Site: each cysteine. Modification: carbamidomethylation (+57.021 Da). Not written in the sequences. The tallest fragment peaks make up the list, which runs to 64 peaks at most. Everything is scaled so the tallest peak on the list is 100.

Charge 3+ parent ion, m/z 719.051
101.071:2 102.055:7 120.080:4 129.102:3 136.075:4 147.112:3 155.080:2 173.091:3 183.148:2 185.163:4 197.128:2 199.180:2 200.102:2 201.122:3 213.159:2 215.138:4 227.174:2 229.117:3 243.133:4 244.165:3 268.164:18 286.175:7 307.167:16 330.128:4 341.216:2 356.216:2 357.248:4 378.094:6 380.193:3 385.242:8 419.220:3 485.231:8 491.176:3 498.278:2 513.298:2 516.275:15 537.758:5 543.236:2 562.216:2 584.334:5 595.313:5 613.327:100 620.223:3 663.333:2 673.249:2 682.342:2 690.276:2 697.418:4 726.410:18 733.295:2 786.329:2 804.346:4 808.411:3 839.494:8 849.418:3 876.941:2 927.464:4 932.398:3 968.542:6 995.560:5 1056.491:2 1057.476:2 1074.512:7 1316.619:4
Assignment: ATLVQALDDM[Oxidation]LEILPPGQSK
Est. probability: 99%
Calculated monoisotopic mass: 2154.1242 Da | Explained intensity: 82% | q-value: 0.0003 | Measured neutral mass: 2154.131 Da | Order taken from the database: A1-T2, G17-S19
What each peak is: 101.071 is Imm-Q | 102.055 is Imm-E | 129.102 is y1-H2O | 147.112 is y1 | 155.080 is b2-H2O | 173.091 is b2 | 185.163 is int LV-CO | 197.128 is int TL-H2O | 199.180 is int IL-CO | 200.102 is int QA | 201.122 is int LD-CO | 213.159 is int LV | 215.138 is int TL | 227.174 is int IL | 229.117 is int LD | 243.133 is int LE | 268.164 is b3-H2O | 286.175 is b3 | 307.167 is y6^2 | 341.216 is int LVQ | 356.216 is int LEI | 357.248 is a4 | 378.094 is int DDM[Oxidation] | 380.193 is int PPGQ | 385.242 is b4 | 419.220 is y4 | 491.176 is int LDDM[Oxidation] | 513.298 is b5 | 516.275 is y5 | 584.334 is b6 | 595.313 is y6-H2O | 613.327 is y6 | 663.333 is y12-H2O^2 | 697.418 is b7 | 726.410 is y7 | 839.494 is y8 | 876.941 is y16-H2O^2 | 927.464 is b9 | 968.542 is y9 | 1056.491 is b10-H2O | 1057.476 is b10-NH3 | 1074.512 is b10 | 1316.619 is b12

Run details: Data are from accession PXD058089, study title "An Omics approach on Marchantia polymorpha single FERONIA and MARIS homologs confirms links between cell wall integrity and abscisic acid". This one is from Marchantia polymorpha. The sample: run type: fraction series; material: thallus with rhizoids; pooled conditions: Tak-1, Tak-2, Mpfer-1, Mpmri-1; extract: strong cation exchange fractionation; fraction: SCX fraction 5. enzyme=trypsin. Spectra were recorded on Q Exactive Plus using HCD fragmentation.